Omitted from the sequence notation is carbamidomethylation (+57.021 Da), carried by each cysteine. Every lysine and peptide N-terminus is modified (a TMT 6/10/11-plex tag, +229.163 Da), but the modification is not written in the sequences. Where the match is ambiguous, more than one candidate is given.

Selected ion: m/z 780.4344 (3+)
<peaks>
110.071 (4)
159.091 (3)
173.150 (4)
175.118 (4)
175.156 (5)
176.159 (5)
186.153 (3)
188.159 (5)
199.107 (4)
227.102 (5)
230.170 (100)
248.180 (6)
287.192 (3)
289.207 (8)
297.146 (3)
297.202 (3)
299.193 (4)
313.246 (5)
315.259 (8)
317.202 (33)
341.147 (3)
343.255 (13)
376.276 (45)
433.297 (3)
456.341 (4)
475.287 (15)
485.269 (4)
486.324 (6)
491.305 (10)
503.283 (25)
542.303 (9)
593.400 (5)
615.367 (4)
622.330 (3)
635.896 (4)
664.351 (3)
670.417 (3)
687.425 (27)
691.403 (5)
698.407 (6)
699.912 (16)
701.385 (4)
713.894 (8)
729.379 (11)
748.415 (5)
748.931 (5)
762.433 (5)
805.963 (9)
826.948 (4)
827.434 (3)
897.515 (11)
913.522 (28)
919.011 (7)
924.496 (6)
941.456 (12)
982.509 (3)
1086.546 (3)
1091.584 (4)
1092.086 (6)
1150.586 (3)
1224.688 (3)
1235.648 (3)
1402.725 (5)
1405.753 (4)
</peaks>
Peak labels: 376.28 (y1 +K), 491.31 (y2 +D), 687.43 (y4 +PV), 913.52 (y6 +PE), 635.90 (y7^2 +K), 805.96 (y10^2 +PDQ), 919.01 (y12^2 +PE), 317.20 (b1 +S), 503.28 (b2 +W), 729.38 (b4 +PE), 941.46 (b6 +PD), 713.89 (b8^2 +QK), 826.95 (b10^2 +PE), 982.51 (b13^2 +PVD), 691.40 (y8-17^2), 748.93 (y9-17^2), 485.27 (b2-18), 289.21 (a1), 475.29 (a2), 701.39 (a4), 199.11 (internal PE-28), 227.10 (internal PE), 341.15 (internal PDQ), 486.32 (internal QK), 698.41 (internal PDQK), 924.50 (internal PEPDQK), 159.09 (imm. W), 230.17 (whole tag)
Possible identities:
1) SWPEPDQKPEPVDK (99%)
Formula: C98[13C]12H170N21[15N]3O31 | Error: +1.5 ppm | Explained intensity: 69% | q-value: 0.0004 | Observed mass: 2338.281 Da | Order taken from the database: P3-E4, P5-D6, P9-E10, P11-V12

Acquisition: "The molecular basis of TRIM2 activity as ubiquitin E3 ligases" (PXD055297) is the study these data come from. The study covers Homo sapiens and Mus musculus. Sample details: method: TMT isobaric labelling, high pH reversed-phase fractionation, nanoLC-MS/MS DDA; fraction: fraction 11. Digest: trypsin. MS2 fragmentation method: HCD.